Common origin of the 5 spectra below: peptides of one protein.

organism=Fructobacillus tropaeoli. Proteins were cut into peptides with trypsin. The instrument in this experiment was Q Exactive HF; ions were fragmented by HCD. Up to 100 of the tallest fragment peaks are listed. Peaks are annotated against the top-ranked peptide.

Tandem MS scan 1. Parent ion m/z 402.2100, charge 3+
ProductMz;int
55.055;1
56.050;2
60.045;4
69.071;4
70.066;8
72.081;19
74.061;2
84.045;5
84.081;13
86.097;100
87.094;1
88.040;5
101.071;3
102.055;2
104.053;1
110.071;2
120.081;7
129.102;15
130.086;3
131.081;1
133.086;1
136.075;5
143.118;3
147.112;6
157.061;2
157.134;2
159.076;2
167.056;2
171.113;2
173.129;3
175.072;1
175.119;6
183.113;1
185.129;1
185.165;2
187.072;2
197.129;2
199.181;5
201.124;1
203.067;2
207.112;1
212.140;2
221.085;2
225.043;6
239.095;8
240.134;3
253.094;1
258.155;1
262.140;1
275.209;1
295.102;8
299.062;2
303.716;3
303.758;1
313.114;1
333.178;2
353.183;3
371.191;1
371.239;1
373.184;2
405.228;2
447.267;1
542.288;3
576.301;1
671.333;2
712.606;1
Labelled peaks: 86.097 Imm-L/I | 72.081 Imm-V | 175.119 y1 | 136.075 Imm-Y | 84.045 Imm-E-18 | 173.129 TV-28 internal | 143.118 a2 | 542.288 y4 | 671.333 y5 | 110.071 Imm-H | 159.076 GT internal | 74.061 Imm-T | 171.113 b2 | 102.055 Imm-E | 405.228 y3 | 201.124 TV internal | 104.053 Imm-M | 131.081 GT-28 internal | 183.113 TV-18 internal
Match: IGTVYEHMVR
Confidence in the match: fairly high

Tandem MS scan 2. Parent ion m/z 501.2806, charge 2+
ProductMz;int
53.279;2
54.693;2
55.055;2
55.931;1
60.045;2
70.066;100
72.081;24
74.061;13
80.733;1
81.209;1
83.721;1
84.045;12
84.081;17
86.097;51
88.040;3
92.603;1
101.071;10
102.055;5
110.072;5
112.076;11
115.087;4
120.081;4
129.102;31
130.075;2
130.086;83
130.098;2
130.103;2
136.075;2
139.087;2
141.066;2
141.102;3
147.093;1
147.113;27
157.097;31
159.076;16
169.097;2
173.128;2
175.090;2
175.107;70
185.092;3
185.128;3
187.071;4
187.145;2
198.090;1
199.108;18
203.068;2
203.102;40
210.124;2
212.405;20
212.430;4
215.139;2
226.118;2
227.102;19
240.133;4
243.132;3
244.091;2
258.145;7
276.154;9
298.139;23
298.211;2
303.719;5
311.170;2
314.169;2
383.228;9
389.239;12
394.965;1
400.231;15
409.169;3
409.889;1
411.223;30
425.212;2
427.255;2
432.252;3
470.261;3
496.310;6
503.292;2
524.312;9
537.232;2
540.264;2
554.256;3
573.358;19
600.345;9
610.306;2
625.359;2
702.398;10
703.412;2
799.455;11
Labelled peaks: 70.066 Imm-P | 130.086 y1-17 | 175.107 a2 | 86.097 Imm-L/I | 203.102 b2 | 129.102 y1-18 | 411.223 PEAL internal | 147.113 y1 | 298.139 PEA internal | 227.102 PE internal | 573.358 y5 | 199.108 TP internal | 84.081 Imm-K-17 | 400.231 y7(2+) | 74.061 a1 | 389.239 y3 | 84.045 Imm-E-18 | 799.455 y7 | 702.398 y6 | 276.154 y2 | 258.145 y2-18 | 102.055 Imm-E | 243.132 IE internal | 185.128 AL internal | 185.092 b2-18 | 314.169 EAL internal | 298.211 ALI internal | 427.255 EALI internal | 215.139 IE-28 internal
Match: TTPEALIEK
Confidence in the match: high

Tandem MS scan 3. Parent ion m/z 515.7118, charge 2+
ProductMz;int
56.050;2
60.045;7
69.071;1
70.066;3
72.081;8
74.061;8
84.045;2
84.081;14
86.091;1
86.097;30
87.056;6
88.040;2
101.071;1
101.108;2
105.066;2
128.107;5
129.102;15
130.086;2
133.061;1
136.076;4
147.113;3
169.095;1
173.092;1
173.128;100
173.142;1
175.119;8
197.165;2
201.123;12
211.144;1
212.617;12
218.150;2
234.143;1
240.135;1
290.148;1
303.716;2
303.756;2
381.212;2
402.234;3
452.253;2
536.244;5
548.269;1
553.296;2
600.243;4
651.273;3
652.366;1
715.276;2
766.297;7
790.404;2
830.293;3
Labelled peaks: 173.128 a2 | 86.097 Imm-L/I | 201.123 b2 | 175.119 y1 | 766.297 y6-64 | 60.045 a1 | 536.244 y4-64 | 136.076 Imm-Y | 600.243 y4 | 830.293 y6 | 651.273 y5-64 | 715.276 y5 | 88.040 Imm-D | 290.148 y2
Match: SIDDYM[+15.9949]DR
Confidence in the match: high

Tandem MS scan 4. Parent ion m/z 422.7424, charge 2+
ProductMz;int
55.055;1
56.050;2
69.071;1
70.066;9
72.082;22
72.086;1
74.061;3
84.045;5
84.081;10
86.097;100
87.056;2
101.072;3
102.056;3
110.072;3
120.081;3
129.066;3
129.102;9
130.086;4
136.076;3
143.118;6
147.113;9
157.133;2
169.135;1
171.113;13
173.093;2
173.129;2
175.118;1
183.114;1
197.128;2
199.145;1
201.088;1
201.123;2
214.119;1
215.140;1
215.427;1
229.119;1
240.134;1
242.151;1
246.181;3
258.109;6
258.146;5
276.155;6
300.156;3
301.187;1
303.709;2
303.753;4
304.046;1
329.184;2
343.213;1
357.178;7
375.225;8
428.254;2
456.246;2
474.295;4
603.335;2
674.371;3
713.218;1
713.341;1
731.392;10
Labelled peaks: 86.097 Imm-L/I | 72.082 Imm-V | 171.113 b2 | 731.392 y7 | 84.081 Imm-K-17 | 129.102 y1-18 | 147.113 y1 | 375.225 y3 | 357.178 GAEV internal | 143.118 a2 | 276.155 y2 | 258.109 GAE internal | 84.045 Imm-E-18 | 258.146 y2-18 | 474.295 y4 | 130.086 y1-17 | 102.056 Imm-E | 101.072 GA-28 internal | 674.371 y6 | 129.066 GA internal | 300.156 AEV internal | 603.335 y5 | 201.123 EV-28 internal | 173.093 AE-28 internal | 201.088 AE internal | 199.145 VV internal | 242.151 b3 | 229.119 EV internal
Match: LGAEVVEK
Confidence in the match: high

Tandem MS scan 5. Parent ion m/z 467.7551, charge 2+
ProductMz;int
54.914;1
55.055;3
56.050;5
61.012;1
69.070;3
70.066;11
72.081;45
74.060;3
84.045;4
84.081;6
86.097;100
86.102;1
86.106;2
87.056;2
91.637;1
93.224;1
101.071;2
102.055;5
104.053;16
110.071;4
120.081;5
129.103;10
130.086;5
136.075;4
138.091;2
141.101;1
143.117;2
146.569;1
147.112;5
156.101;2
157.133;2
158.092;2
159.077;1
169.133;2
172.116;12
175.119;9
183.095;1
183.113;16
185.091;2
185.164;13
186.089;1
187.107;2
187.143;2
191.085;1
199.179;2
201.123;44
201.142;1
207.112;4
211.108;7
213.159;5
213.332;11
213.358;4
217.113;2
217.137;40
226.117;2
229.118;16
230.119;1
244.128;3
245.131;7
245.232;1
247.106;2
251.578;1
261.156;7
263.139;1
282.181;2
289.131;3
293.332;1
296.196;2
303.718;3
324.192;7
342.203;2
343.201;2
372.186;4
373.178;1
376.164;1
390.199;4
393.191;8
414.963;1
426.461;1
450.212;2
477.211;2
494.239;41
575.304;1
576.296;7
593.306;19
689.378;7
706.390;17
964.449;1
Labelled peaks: 86.097 Imm-L/I | 72.081 Imm-V | 201.123 a2 | 494.239 y4 | 593.306 y5 | 706.390 y6 | 104.053 Imm-M | 229.118 b2 | 185.164 VL-28 internal | 175.119 y1 | 393.191 y3 | 324.192 b3-18 | 211.108 b2-18 | 102.055 a1 | 213.159 VL internal | 84.045 Imm-E-18 | 74.060 Imm-T | 289.131 y2-17 | 342.203 b3 | 477.211 y4-17 | 158.092 y1-17 | 376.164 y3-17 | 230.119 b2 13C
Match: EVLVTSMR
Confidence in the match: high

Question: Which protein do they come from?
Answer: Glycine--tRNA ligase beta subunit (glyS, A0ABM9MSU6).

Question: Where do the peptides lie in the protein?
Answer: TTPEALIEK (98-106), LGAEVVEK (128-135), EVLVTSMR (272-279), SIDDYMDR (338-345), IGTVYEHMVR (355-364).

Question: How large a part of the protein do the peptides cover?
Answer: Sequence coverage is 6% (43 of 685 residues).